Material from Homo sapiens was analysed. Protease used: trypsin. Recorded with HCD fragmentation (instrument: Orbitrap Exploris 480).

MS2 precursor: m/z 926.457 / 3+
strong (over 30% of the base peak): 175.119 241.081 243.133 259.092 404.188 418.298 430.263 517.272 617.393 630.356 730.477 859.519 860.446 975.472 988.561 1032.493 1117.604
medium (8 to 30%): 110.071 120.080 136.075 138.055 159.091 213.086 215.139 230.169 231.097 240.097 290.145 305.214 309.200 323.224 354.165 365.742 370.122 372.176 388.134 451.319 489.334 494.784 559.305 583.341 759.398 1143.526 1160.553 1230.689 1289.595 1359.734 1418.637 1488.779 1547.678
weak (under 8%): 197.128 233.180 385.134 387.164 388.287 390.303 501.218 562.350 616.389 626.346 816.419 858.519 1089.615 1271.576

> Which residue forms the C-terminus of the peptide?
It is arginine (R).

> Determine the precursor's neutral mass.
Neutral mass: 2776.349 Da; formula: (m/z − 1.00728) × 3.

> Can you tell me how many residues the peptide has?
Residue count: 21.

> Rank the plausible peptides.
(tmtpro)-IAQLEEELEEEQGN(deam)TELINDR
Reliability: 99%

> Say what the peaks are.
175.119 [y1], 213.086 [int TE-H2O], 215.139 [int LE-CO], 231.097 [int TE], 241.081 [int EE-H2O], 243.133 [int LE], 259.092 [int EE], 290.145 [y2], 305.214 [intact tag], 354.165 [int LEE-H2O], 370.122 [int EEE-H2O], 372.176 [int LEE], 387.164 [y3-NH3], 388.134 [int EEE], 390.303 [a1], 404.188 [y3], 418.298 [b1], 489.334 [b2], 501.218 [int LEEE], 517.272 [y4], 617.393 [b3], 630.356 [y5], 730.477 [b4], 759.398 [y6], 859.519 [b5], 860.446 [y7], 975.472 [y8], 988.561 [b6], 1032.493 [y9], 1089.615 [a7], 1117.604 [b7], 1143.526 [y10-NH3], 1160.553 [y10], 1230.689 [b8], 1271.576 [y11-H2O], 1289.595 [y11], 1359.734 [b9], 1418.637 [y12], 1488.779 [b10], 1547.678 [y13]